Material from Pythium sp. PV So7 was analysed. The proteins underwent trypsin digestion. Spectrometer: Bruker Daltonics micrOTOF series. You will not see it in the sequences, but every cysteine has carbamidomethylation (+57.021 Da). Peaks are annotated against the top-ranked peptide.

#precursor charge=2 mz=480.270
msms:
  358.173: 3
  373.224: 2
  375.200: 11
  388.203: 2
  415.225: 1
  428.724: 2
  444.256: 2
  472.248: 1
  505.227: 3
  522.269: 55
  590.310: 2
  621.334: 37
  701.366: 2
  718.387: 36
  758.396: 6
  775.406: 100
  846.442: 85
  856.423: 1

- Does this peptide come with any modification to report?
  No, none.

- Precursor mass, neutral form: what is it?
  It is 958.525 Da, since (m/z − 1.00728) × 2 gives that value.

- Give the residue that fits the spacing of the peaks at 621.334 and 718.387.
  The interval measures 97.053 and matches proline (P), residue mass 97.053.

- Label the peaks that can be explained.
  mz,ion
358.173,y3-NH3+
375.200,y3+
388.203,y7++
522.269,y4+
621.334,y5+
701.366,y6-NH3+
718.387,y6+
758.396,y7-NH3+
775.406,y7+
846.442,y8+

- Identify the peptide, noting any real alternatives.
  IAGPVFAER
Conf.: firm, 99%

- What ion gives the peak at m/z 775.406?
  The identity of the m/z 775.406 peak is y7+: the last 7 residues (GPVFAER), charge 1+.

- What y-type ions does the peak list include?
  y3, y4, y5, y6, y7 and y8.